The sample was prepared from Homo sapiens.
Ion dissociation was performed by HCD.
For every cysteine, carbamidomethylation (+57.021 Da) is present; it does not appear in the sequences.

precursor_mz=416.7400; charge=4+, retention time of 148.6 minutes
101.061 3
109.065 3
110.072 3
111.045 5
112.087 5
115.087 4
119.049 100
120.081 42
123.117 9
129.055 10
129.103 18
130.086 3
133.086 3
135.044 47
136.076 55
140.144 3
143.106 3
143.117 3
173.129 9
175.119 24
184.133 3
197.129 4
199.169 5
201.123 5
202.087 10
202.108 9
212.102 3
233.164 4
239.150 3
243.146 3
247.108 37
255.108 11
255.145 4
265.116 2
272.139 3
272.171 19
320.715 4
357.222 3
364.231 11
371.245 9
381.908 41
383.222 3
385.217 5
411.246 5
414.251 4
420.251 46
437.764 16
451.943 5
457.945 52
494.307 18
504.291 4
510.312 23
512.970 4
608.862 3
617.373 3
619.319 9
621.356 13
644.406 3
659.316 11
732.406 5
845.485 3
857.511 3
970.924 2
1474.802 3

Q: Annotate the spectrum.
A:
ion	m/z
Y immonium	136.076
y11+++	457.945
y10+++	420.251
F immonium	120.081
y9+++	381.908
y1	175.119
y4-NH3	510.312
y2	272.171
y8++	494.307
y7++	437.764
y10-NH3++	621.356
b5-H2O	659.316
y6++	364.231
int. SI-CO	173.129
int. IDR	385.217
y3-NH3	411.246
int. SI	201.123
R-NH3 immonium	112.087
y2-NH3	255.145
int. RLFS	504.291
y5++	320.715
a2	265.116

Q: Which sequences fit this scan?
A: EYIDRLFSIVRPR
Assignment confidence: probable, 90%

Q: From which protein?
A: 5'-3' exoribonuclease 2 (XRN2, Q9H0D6), residues 83 to 95.

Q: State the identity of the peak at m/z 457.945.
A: m/z 457.945 = y11+++; the last 11 residues (IDRLFSIVRPR), charge 3+.

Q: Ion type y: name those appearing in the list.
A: y1, y2, y5, y6, y7, y8, y9, y10 and y11.

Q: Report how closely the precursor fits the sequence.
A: The error is +6.2 ppm relative to the theoretical m/z of 416.7374.